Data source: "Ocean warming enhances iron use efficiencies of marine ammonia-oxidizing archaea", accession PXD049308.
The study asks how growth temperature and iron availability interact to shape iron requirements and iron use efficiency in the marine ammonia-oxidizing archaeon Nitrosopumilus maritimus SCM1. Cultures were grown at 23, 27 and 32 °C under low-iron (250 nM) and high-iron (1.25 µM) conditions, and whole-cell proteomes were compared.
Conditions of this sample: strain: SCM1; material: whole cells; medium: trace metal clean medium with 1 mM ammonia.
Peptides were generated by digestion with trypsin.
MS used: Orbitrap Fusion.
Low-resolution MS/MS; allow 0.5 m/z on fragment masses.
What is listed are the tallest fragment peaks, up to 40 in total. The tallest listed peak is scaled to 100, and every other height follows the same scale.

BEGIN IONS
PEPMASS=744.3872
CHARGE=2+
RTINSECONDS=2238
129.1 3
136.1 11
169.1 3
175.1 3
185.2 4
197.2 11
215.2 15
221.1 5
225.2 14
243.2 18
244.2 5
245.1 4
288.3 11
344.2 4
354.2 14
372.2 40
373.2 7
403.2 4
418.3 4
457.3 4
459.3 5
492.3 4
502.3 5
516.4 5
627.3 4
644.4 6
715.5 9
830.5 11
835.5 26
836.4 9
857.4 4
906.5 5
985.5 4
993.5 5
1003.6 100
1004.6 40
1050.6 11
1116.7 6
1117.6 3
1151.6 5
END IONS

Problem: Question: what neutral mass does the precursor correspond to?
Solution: The expression (m/z − 1.00728) × 2 evaluates to 1486.760 Da.

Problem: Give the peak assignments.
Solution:
- 492.3: y4
- 835.5: y7
- 418.3: y7^2
- 906.5: y8
- 1003.6: y9
- 502.3: y9^2
- 1116.7: y10
- 243.2: b2
- 372.2: b3
- 129.1: y1-18
- 985.5: y9-18
- 225.2: b2-18
- 354.2: b3-18
- 215.2: a2
- 344.2: a3
- 457.3: a4
- 373.2: b3 13C
- 836.4: y7 13C
- 1004.6: y9 13C
- 1117.6: y10 13C

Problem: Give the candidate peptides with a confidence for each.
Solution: ELEIPAPFVDETK (confidence 99%)